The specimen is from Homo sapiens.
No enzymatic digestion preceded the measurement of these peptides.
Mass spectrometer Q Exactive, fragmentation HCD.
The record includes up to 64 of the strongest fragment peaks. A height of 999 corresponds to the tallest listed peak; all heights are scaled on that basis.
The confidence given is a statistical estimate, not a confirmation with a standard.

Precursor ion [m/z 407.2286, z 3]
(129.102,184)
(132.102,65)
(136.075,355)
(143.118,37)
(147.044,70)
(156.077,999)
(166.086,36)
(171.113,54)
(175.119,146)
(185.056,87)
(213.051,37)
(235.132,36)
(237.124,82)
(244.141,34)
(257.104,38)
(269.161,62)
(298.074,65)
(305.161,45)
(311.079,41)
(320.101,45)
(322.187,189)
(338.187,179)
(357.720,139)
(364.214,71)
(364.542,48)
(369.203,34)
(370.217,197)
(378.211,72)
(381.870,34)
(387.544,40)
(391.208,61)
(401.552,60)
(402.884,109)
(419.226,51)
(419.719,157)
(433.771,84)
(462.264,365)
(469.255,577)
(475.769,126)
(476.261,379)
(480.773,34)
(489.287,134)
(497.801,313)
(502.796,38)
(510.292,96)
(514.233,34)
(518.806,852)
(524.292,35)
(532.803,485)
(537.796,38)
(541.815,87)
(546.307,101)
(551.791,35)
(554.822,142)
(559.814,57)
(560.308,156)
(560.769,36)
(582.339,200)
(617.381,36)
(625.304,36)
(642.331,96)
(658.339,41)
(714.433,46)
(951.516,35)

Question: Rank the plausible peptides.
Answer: RSFQRYLLH (99%)

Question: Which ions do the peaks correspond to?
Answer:
Imm-Y: 136.08
y1: 156.08
b2: 244.14
y2: 269.16
b5++: 338.19
b3: 391.21
prec-NH3+++: 401.55
b6++: 419.72
b7++: 476.26
b8-NH3++: 524.29
b8++: 532.80
b5-NH3: 658.34
b7: 951.52

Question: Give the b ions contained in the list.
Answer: b2, b3, b5, b6, b7 and b8.

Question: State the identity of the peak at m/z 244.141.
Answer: Identity of m/z 244.141: b2 - the first 2 residues (RS), charge 1+.

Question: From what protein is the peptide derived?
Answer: tRNA-specific adenosine deaminase 1 (ADAT1, Q9BUB4), residues 94 to 102.

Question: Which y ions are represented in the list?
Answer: y1 and y2.